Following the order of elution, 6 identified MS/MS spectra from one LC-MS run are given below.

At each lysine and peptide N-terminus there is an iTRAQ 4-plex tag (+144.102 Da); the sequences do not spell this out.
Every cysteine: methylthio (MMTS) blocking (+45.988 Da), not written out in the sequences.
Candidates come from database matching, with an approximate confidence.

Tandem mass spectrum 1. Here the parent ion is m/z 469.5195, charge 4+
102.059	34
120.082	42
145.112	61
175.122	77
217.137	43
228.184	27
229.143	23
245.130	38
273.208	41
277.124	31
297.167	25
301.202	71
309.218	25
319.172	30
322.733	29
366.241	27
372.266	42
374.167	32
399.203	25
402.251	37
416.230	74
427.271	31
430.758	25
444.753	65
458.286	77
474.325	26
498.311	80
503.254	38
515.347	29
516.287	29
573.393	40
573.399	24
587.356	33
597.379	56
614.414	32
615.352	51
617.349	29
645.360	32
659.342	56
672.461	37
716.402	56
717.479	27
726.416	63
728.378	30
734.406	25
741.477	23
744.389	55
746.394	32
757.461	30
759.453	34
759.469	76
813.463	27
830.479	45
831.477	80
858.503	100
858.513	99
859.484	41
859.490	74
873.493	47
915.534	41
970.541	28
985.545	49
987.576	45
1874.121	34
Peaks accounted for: [(175.12, "y1 +R"), (515.35, "y4 +ALR"), (614.41, "y5 +V"), (987.58, "y8 +PFE"), (759.45, "b4"), (444.75, "b5^2 +E"), (985.55, "b6 +P"), (716.40, "b10^2"), (427.27, "y3-NH3"), (498.31, "y4-NH3"), (597.38, "y5-NH3"), (726.42, "y6-NH3"), (873.49, "y7-NH3"), (970.54, "y8-NH3"), (120.08, "imm. F")]
Peptide candidates:
1. VKENEPFEVALRR: 0.99
Organism: Acidithiobacillus ferrooxidans | Observed mass: 1874.049 Da

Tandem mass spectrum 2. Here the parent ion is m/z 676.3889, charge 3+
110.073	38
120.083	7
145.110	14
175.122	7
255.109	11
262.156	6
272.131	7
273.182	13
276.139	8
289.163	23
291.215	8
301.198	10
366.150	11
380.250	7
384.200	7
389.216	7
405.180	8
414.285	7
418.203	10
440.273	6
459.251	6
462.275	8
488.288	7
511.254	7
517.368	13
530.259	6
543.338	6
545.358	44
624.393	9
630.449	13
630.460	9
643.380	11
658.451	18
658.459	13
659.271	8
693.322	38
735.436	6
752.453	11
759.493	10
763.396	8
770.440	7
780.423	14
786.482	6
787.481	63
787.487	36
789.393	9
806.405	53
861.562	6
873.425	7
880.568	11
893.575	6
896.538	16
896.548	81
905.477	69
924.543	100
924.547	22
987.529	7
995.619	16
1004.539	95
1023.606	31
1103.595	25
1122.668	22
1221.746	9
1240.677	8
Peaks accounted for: [(175.12, "y1 +R"), (289.16, "y2 +N"), (418.20, "y3 +E"), (693.32, "y5 +FQ"), (806.41, "y6 +I"), (905.48, "y7 +V"), (1004.54, "y8 +V"), (1103.60, "y9 +V"), (1240.68, "y10 +H"), (545.36, "b2 +QK"), (273.18, "b2^2"), (658.45, "b3 +I"), (787.49, "b4 +E"), (924.55, "b5 +H"), (1023.61, "b6 +V"), (1122.67, "b7 +V"), (1221.75, "b8 +V"), (272.13, "y2-NH3"), (789.39, "y6-NH3"), (987.53, "y8-NH3"), (517.37, "a2"), (630.45, "a3"), (759.49, "a4"), (896.55, "a5"), (995.62, "a6"), (389.22, "IFQ internal"), (110.07, "imm. H"), (120.08, "imm. F")]
Peptide candidates:
1. QKIEHVVVIFQENR: 0.99
Organism: Acidithiobacillus ferrooxidans | Observed mass: 2026.145 Da

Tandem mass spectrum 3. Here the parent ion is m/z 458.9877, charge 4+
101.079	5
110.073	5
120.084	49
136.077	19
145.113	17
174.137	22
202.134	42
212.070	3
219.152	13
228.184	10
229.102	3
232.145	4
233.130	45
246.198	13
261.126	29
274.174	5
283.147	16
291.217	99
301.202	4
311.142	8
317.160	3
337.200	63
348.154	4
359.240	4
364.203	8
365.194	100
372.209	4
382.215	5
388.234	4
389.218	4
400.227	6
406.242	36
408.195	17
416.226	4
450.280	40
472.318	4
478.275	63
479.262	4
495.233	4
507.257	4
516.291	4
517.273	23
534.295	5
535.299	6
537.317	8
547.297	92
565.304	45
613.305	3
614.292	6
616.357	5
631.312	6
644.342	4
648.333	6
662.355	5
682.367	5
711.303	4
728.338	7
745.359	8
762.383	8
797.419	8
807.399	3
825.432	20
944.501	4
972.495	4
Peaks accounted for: [(291.22, "y1 +K"), (406.24, "y2 +D"), (534.30, "y3 +Q"), (648.33, "y4 +N"), (762.38, "y5 +N"), (202.13, "b1 +G"), (365.19, "b2 +Y"), (478.28, "b3 +L"), (565.30, "b4 +S"), (662.36, "b5 +P"), (825.43, "b6 +Y"), (972.50, "b7 +F"), (388.23, "y2-H2O"), (389.22, "y2-NH3"), (516.29, "y3-H2O"), (517.27, "y3-NH3"), (631.31, "y4-NH3"), (745.36, "y5-NH3"), (807.40, "y12-H2O^2"), (547.30, "b4-H2O"), (644.34, "b5-H2O"), (174.14, "a1"), (337.20, "a2"), (450.28, "a3"), (537.32, "a4"), (944.50, "a7"), (348.15, "SPY internal"), (507.26, "PYFV internal"), (120.08, "imm. F"), (136.08, "imm. Y")]
Peptide candidates:
1. GYLSPYFVNNQDK: 0.99
Organism: Acidithiobacillus ferrooxidans | Observed mass: 1831.922 Da

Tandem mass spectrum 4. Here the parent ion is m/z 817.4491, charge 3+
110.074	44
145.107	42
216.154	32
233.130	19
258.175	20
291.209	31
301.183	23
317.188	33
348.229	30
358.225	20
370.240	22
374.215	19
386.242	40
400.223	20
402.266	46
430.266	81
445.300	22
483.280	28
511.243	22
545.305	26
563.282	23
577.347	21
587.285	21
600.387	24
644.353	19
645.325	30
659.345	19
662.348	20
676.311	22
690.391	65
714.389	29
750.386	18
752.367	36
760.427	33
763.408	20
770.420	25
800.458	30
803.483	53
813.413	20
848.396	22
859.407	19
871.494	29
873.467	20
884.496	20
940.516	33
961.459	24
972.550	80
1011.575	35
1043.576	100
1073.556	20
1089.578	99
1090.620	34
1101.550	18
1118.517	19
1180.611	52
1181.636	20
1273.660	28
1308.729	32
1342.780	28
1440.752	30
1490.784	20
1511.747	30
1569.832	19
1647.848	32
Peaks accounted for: [(600.39, "y5"), (800.46, "y7 +AE"), (871.49, "y8 +A"), (972.55, "y9 +T"), (1043.58, "y10 +A"), (1647.85, "y15"), (317.19, "b2 +AT"), (690.39, "b5 +LPY"), (803.48, "b6 +I"), (1011.58, "b8 +HA"), (1073.56, "b19-NH3^2"), (110.07, "imm. H")]
Peptide candidates:
1. ATLPYIHAMQHATAAEQAILR: 0.90
Organism: Acidithiobacillus ferrooxidans | Observed mass: 2449.325 Da

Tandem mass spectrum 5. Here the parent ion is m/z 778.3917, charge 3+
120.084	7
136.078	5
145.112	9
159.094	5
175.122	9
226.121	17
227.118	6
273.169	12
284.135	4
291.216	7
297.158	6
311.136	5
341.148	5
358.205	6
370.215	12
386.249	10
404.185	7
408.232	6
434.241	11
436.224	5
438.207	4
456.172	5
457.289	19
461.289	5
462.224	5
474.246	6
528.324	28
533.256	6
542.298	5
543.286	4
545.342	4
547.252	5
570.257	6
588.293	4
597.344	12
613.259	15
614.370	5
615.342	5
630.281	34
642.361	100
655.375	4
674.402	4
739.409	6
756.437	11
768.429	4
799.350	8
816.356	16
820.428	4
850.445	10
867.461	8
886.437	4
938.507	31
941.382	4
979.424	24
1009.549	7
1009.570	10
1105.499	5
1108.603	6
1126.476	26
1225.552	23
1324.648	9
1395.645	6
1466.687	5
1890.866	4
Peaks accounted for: [(175.12, "y1 +R"), (404.19, "y3 +ND"), (630.28, "y5 +PE"), (816.36, "y6 +W"), (979.42, "y7 +Y"), (1126.48, "y8 +F"), (1225.55, "y9 +V"), (1324.65, "y10 +V"), (1395.65, "y11 +A"), (1466.69, "y12 +A"), (273.17, "b1 +Q"), (386.25, "b2 +L"), (457.29, "b3 +A"), (528.32, "b4 +A"), (642.36, "b5 +N"), (739.41, "b6 +P"), (867.46, "b7 +Q"), (938.51, "b8 +A"), (1009.55, "b9 +A"), (1108.60, "b10 +V"), (613.26, "y5-NH3"), (799.35, "y6-NH3"), (850.45, "b7-NH3"), (614.37, "a5"), (284.14, "WP internal"), (311.14, "FY internal"), (456.17, "PEND internal"), (136.08, "imm. Y"), (159.09, "imm. W")]
Peptide candidates:
1. QLAANPQAAVVFYWPENDR: 0.99
Organism: Acidithiobacillus ferrooxidans | Observed mass: 2332.153 Da

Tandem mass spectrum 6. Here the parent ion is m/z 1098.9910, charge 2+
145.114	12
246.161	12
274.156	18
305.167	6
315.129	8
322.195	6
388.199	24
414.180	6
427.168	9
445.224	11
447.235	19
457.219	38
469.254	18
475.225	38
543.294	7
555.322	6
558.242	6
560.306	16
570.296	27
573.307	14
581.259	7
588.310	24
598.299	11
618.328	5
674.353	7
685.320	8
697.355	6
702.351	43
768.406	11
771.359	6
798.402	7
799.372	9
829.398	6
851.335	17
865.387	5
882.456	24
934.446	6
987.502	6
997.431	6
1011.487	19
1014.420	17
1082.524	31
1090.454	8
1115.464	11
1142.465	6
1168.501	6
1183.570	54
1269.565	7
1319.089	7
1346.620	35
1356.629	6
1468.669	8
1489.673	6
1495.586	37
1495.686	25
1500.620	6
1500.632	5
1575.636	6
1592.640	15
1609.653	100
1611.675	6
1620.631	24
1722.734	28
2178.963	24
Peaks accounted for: [(469.25, "y3 +FFR"), (598.30, "y4 +E"), (697.36, "y5 +V"), (768.41, "y6 +A"), (882.46, "y7 +N"), (1011.49, "y8 +E"), (1082.52, "y9 +A"), (1183.57, "y10 +T"), (1346.62, "y11 +Y"), (1609.65, "y13 +NC"), (1722.73, "y14 +I"), (274.16, "b1 +E"), (388.20, "b2 +N"), (475.23, "b3 +S"), (588.31, "b4 +I"), (702.35, "b5 +N"), (851.34, "b6 +C"), (1014.42, "b7 +Y"), (1115.46, "b8 +T"), (1500.62, "b12"), (1592.64, "y13-NH3"), (457.22, "b3-H2O"), (570.30, "b4-H2O"), (685.32, "b5-NH3"), (1168.50, "b9-H2O"), (246.16, "a1"), (447.24, "a3"), (674.35, "a5"), (315.13, "AEN internal")]
Peptide candidates:
1. ENSINCYTAENAVEFFR: 0.99
Organism: Acidithiobacillus ferrooxidans | Observed mass: 2195.967 Da

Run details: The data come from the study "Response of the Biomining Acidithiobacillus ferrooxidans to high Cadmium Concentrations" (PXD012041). Species sampled: Acidithiobacillus ferrooxidans ATCC 53993. The sample: strain: ATCC 53993; material: cells; itraq mix: control (114), adapted to 100 mM CdSO4 (115), 60 min shock in 75 mM CdSO4 (116). Digestion of the proteins employed trypsin. The data come from TripleTOF 5600.